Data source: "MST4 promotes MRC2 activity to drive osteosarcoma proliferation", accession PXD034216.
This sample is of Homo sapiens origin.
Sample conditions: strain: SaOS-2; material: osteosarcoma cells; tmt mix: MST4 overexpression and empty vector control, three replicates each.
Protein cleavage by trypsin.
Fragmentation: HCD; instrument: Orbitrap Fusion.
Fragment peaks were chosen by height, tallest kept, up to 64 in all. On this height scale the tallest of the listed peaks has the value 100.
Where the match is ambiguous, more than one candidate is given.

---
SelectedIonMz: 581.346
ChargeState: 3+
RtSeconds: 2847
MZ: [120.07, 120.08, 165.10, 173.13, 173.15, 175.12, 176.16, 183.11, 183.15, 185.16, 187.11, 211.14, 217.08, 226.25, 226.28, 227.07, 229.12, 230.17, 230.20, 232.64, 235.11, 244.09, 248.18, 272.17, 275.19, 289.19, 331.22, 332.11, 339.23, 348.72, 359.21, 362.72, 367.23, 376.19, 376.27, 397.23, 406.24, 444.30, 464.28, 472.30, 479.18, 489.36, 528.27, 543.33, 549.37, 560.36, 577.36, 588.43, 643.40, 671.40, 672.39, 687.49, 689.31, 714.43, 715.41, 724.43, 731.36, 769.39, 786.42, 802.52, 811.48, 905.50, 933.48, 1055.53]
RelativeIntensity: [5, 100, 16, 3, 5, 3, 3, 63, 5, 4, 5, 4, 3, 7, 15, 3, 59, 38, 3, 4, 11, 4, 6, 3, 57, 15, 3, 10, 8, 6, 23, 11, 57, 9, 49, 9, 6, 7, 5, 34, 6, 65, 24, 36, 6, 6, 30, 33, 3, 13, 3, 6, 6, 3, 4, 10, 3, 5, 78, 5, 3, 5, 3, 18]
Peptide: [+229.1629]-HPLFSEDVVLK[+229.1629]
Estimated probability: 0.99
Competing matches: nothing close
PTMs: a TMT 6/10/11-plex tag on the N-terminus and a TMT 6/10/11-plex tag on K11
Molecular formula: C76[13C]8H134N16[15N]2O21
Calculated mass: 1741.0180 Da
Cleavages seen: 10 of 10
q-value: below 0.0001
From protein: Sorting nexin-8 (SNX8, Q9Y5X2)
Position in protein: 162-172
Protein's organism: Homo sapiens
Precursor neutral mass: 1741.016 Da
Identified fragments: y1 at 376.27; y2 at 489.36; y3 at 588.43; y4 at 687.49; y5 at 802.52; b1 at 367.23; b2 at 464.28; b2^2+ at 232.64; b3 at 577.36; b3^2+ at 289.19; b4 at 724.43; b4^2+ at 362.72; b5^2+ at 406.24; b7 at 1055.53; b7^2+ at 528.27; b5-18^2+ at 397.23; a1 at 339.23; a3 at 549.37; int(PL-28) at 183.15; int(PL) at 211.14; int(FS) at 235.11; int(SED) at 332.11; int(FSED) at 479.18; int(PLFSED) at 689.31; Imm-F at 120.08; intact tag at 230.17